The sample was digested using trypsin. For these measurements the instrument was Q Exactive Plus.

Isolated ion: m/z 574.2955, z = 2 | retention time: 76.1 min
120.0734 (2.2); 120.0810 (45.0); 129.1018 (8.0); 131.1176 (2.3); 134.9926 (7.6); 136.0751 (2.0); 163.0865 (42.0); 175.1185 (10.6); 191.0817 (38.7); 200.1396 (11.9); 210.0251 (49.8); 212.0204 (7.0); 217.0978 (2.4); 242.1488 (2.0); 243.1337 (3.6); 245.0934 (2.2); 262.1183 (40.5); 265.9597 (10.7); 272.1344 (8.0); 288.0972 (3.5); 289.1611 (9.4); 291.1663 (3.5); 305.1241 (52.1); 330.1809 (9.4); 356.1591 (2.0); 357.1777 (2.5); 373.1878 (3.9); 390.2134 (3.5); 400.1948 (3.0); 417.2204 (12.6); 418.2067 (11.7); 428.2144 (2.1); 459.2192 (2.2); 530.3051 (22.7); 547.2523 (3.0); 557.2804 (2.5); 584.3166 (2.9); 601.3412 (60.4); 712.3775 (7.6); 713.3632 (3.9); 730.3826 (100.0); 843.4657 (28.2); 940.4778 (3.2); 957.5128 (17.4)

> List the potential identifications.
[Carbamyl]-FNIEALQNR, strong

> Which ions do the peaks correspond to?
730.3826 (y6) | 601.3412 (y5) | 305.1241 (b2) | 120.0810 (immonium F) | 163.0865 (a1) | 191.0817 (b1) | 843.4657 (y7) | 530.3051 (y4) | 957.5128 (y8) | 417.2204 (y3) | 418.2067 (b3) | 175.1185 (y1) | 289.1611 (y2) | 272.1344 (y2-NH3) | 712.3775 (y6-H2O) | 713.3632 (b6-H2O) | 243.1337 (internal-IE) | 390.2134 (a3) | 288.0972 (b2-NH3) | 940.4778 (y8-NH3) | 547.2523 (b4) | 400.1948 (b3-H2O) | 584.3166 (y5-NH3) | 357.1777 (y6-NH3^2) | 428.2144 (internal-NIEA) | 242.1488 (internal-LQ)

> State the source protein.
Ubiquitin-activating enzyme E1 1 (UBA1, P93028), residues 567 to 575; it is shared, with other genes numbering 3.

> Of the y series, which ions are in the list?
y1, y2, y3, y4, y5, y6, y7 and y8.

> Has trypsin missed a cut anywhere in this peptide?
It has none.

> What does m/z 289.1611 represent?
m/z: 289.1611 | Ion: y2 | Description: the last 2 residues (NR), charge 1+